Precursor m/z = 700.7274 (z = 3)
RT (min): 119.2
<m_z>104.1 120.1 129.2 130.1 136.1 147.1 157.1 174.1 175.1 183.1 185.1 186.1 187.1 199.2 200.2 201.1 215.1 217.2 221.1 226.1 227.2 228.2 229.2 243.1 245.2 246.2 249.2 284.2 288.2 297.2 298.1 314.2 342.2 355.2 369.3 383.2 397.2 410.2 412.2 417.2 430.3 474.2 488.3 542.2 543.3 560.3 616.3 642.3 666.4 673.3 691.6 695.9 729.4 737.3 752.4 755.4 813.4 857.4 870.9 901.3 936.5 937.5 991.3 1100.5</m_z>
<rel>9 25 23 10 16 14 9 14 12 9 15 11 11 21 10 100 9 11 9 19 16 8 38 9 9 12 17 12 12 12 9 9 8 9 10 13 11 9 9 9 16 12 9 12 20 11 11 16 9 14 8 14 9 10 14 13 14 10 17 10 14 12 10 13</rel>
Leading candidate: DIMDAGK[Carbamidomethyl]LVTDELVIALVK
P(correct): 70%
Measured neutral mass: 2099.160 Da
Matched peaks:
mz,ion
104.1,immonium M
147.1,y1+
201.1,a2+
229.2,b2+
246.2,y2+
342.2,b3-H2O+ or y3-NH3+
412.2,y4-H2O+
430.3,y4+
543.3,y5+
642.3,y6+
673.3,b12++
755.4,y7+
813.4,y15++
870.9,y16++
901.3,b8+
936.5,y17++
1100.5,y10+

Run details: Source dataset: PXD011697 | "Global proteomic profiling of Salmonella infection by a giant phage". organism=Salmonella phage SPN3US. The protein sample was treated with trypsin for digestion. Acquisition instrument: Orbitrap Fusion Lumos. Fragment tolerance: 0.5 m/z.